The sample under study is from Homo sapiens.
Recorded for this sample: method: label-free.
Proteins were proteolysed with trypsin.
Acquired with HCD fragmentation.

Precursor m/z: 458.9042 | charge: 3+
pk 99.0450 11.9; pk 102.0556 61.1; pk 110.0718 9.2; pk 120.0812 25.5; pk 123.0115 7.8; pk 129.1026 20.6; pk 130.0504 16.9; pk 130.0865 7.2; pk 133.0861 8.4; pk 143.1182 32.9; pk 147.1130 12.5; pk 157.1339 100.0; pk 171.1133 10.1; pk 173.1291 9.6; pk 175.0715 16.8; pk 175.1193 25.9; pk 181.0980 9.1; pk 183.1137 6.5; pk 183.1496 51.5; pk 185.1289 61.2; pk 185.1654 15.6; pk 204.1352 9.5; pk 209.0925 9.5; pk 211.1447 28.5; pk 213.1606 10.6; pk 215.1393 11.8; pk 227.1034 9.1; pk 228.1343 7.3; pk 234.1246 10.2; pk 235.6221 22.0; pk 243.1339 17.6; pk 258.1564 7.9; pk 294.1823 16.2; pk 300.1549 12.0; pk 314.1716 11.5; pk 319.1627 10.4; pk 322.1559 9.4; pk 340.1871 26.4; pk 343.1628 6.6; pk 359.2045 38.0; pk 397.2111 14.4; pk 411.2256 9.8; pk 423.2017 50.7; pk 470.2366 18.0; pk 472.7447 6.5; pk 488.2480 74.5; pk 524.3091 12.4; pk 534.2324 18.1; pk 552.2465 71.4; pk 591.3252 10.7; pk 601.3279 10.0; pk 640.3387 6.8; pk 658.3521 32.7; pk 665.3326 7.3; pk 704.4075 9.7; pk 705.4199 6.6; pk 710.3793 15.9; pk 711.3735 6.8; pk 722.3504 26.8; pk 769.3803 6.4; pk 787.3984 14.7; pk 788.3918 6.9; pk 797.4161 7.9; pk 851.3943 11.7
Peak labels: 175.1193 y1 +R, 322.1559 y2 +M[+15.9949], 423.2017 y3 +T, 552.2465 y4 +E, 665.3326 y5 +L, 722.3504 y6 +G, 851.3943 y7 +E, 185.1289 b2 +AL, 314.1716 b3 +E, 411.2256 b4 +P, 524.3091 b5 +L, 710.3793 b7 +EG, 258.1564 y2-CH4SO, 359.2045 y3-CH4SO, 488.2480 y4-CH4SO, 534.2324 y4-H2O, 601.3279 y5-CH4SO, 658.3521 y6-CH4SO, 787.3984 y7-CH4SO, 157.1339 a2, 300.1549 int LEG, 340.1871 int LEP, 397.2111 int PLEG, 102.0556 immonium E
What it could be:
  ALEPLEGLETM[+15.9949]R (prob. 0.99)
Bonds covered: 10 of 11; Measured neutral mass: 1373.691 Da; Order not fixed by the main ion series: A1-L2